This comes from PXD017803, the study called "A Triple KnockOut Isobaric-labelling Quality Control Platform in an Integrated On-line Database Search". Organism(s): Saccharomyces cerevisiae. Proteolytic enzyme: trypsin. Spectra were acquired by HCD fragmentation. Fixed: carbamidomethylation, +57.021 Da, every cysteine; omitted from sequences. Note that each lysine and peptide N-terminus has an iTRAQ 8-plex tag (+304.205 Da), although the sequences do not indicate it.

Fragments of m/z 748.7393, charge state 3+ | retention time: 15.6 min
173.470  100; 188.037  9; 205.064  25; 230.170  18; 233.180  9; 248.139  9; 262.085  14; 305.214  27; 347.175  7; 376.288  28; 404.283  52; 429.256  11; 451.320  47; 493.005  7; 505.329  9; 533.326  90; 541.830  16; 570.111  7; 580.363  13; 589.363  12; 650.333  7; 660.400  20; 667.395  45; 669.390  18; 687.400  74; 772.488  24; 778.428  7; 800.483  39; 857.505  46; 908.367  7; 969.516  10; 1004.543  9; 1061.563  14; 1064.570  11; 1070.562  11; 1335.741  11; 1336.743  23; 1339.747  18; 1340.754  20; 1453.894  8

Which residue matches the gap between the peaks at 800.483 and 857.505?
The gap amounts to 57.022; the matching residue is glycine (G) at residue mass 57.021.

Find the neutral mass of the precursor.
Computed: 2243.196 Da. Method: (m/z − 1.00728) × 3.

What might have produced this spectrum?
{"VEPGLGM(ox)GITSSQSEK": 0.99}

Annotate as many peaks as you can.
b(2)	533.326
b(4)	687.400
b(1)	404.283
y(1)	451.320
b(6)	857.505
y(3)	667.395
b(5)	800.483
a(1)	376.288
intact tag	305.214
int(GM(ox))	205.064
a(5)	772.488
b(4)-H2O	669.390
b(8)	1061.563
int(GM(ox)G)	262.085
y(2)	580.363
y(7)	1070.562
y(6)	969.516
a(2)	505.329
b(7)	1004.543
y(4)-NH3	778.428

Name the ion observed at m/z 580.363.
You are looking at y(2) at m/z 580.363, which corresponds to the last 2 residues (EK), charge 1+.

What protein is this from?
Cell division control protein 3 (CDC3, P32457), residues 64 to 79.

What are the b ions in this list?
b1, b2, b4, b5, b6, b7 and b8.

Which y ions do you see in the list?
y1, y2, y3, y6 and y7.